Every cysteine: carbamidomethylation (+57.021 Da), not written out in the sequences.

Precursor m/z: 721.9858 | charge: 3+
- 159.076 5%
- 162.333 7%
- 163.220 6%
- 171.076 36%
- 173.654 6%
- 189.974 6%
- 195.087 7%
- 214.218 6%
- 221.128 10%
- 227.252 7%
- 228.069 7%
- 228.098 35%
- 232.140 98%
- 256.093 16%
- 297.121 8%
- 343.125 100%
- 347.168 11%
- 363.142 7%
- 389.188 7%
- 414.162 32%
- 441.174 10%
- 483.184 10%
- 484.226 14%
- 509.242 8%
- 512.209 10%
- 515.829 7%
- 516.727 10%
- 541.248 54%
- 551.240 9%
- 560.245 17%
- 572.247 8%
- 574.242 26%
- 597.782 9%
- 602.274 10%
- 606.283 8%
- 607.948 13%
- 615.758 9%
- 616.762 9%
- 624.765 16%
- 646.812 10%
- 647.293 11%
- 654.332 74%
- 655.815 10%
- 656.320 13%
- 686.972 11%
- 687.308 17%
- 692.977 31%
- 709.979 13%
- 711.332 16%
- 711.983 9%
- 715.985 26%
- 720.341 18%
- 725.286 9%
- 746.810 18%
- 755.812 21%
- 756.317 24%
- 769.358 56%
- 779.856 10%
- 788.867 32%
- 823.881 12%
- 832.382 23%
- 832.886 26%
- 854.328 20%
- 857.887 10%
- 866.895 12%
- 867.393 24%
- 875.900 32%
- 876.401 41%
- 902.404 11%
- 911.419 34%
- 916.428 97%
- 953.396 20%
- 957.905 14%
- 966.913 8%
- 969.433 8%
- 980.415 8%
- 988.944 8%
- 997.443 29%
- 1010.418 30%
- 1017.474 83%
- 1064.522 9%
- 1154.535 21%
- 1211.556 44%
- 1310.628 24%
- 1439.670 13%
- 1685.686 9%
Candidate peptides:
  [Delta:H(2)C(2)]-SGGDASSHEVGHTFDLGHDGR, fairly confident
Error: -0.5 ppm | Matched intensity: 81% | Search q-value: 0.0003 | Organism: Flavobacterium johnsoniae | Neutral mass: 2162.936 Da
Peak labels:
* 159.08 = int. AS
* 171.08 = b2
* 195.09 = int. GH
* 228.10 = b3
* 232.14 = y2
* 343.13 = b4
* 347.17 = y3
* 363.14 = b8(2+)
* 414.16 = b5
* 441.17 = int. SSHE
* 483.18 = b6-18
* 484.23 = y4
* 509.24 = y9(2+)
* 541.25 = y5
* 574.24 = b12(2+)
* 606.28 = y11(2+)
* 615.76 = b13-18(2+)
* 624.77 = b13(2+)
* 646.81 = y12-18(2+)
* 654.33 = y6
* 655.82 = y12(2+)
* 656.32 = y12(2+) isotope
* 711.33 = y13-18(2+)
* 715.99 = p-18(3+)
* 720.34 = y13(2+)
* 725.29 = b8
* 746.81 = b15-18(2+)
* 755.81 = b15(2+)
* 756.32 = b15(2+) isotope
* 769.36 = y7
* 779.86 = y14-18(2+)
* 788.87 = y14(2+)
* 832.38 = y15(2+)
* 832.89 = y15(2+) isotope
* 854.33 = b9
* 866.90 = y16-18(2+)
* 867.39 = y16-17(2+)
* 875.90 = y16(2+)
* 876.40 = y16(2+) isotope
* 902.40 = y17-18(2+)
* 911.42 = y17(2+)
* 916.43 = y8
* 953.40 = b10
* 957.91 = b19-18(2+)
* 966.91 = b19(2+)
* 997.44 = y19(2+)
* 1010.42 = b11
* 1017.47 = y9
* 1154.54 = y10
* 1211.56 = y11
* 1310.63 = y12
* 1439.67 = y13

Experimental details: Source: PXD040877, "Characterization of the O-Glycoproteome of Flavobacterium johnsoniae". Sample species: Flavobacterium johnsoniae UW101. Recorded for this sample: strain: UW101; extract: SDS-PAGE gel bands, trypsin digest. Proteolytic enzyme: trypsin. Spectrometer: Orbitrap Fusion Lumos.